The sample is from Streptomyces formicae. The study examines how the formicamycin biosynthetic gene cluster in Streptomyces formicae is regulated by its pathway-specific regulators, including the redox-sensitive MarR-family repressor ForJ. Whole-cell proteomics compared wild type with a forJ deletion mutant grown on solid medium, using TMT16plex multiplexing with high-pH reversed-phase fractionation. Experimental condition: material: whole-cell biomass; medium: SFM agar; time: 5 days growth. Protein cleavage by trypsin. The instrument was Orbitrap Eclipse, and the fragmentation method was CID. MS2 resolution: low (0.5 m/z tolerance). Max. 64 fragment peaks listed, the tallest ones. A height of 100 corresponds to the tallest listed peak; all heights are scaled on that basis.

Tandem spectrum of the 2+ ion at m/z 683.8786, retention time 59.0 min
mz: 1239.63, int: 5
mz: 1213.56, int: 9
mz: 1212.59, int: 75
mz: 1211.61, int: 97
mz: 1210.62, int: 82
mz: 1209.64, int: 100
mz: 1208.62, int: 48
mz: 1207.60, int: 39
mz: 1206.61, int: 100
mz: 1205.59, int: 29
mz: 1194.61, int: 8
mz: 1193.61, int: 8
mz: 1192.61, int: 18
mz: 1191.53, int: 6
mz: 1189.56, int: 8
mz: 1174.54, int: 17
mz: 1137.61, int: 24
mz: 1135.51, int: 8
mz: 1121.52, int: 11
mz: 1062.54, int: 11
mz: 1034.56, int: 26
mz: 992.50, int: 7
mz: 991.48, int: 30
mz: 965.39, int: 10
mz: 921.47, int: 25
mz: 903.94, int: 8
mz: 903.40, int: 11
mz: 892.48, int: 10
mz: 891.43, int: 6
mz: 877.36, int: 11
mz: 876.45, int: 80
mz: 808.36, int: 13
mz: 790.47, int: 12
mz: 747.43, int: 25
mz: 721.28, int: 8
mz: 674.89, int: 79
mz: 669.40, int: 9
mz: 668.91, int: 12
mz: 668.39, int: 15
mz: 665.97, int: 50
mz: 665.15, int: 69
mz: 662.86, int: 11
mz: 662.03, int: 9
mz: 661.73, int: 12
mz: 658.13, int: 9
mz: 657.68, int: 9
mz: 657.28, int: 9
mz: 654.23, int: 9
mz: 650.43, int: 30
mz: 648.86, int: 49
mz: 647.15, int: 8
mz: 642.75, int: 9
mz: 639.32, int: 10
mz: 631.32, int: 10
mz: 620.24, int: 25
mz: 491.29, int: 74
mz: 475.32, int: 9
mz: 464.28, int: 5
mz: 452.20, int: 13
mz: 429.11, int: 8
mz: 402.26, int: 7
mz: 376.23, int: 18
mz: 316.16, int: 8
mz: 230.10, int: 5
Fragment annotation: 876.45: y_8; 674.89: precursor-H2O(2+); 491.29: b_2; 991.48: y_9; 1034.56: b_7; 921.47: b_6; 747.43: y_7; 620.24: b_3; 376.23: b_1; 1192.61: b_9; 1174.54: b_9-H2O; 808.36: b_5; 790.47: b_5-H2O; 877.36: y_8 M+1; 903.40: b_6-H2O; 1121.52: b_8; 316.16: y_3-NH3; 1193.61: b_9 M+1; 721.28: b_4; 992.50: y_9 M+1
Plausible peptides:
  (tmtpro)-ADETSLLSAR [almost certain]
PTMs: a TMTpro tag on the N-terminus | Intensity explained: 32% | Bond coverage: 9 of 9 | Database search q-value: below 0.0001 | Protein: Large ribosomal subunit protein uL4 (rplD, A0A291QEB1) | Precursor neutral mass: 1365.743 Da